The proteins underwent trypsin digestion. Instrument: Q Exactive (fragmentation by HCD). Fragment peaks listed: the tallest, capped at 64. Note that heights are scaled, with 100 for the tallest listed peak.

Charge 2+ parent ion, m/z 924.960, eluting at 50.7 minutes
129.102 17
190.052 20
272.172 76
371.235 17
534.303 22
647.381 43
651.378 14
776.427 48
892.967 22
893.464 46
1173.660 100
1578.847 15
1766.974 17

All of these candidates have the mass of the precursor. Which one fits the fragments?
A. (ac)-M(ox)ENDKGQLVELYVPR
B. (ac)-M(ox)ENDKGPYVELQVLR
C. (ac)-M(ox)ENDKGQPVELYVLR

A
The matched b and y ions number 8 for A, 3 for B and 3 for C.

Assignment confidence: 99%
Marked peaks: 190.05 -> b(1) | 272.17 -> y(2) | 371.24 -> y(3) | 534.30 -> y(4) | 647.38 -> y(5) | 651.38 -> y(11)²⁺ | 776.43 -> y(6) | 1173.66 -> y(10)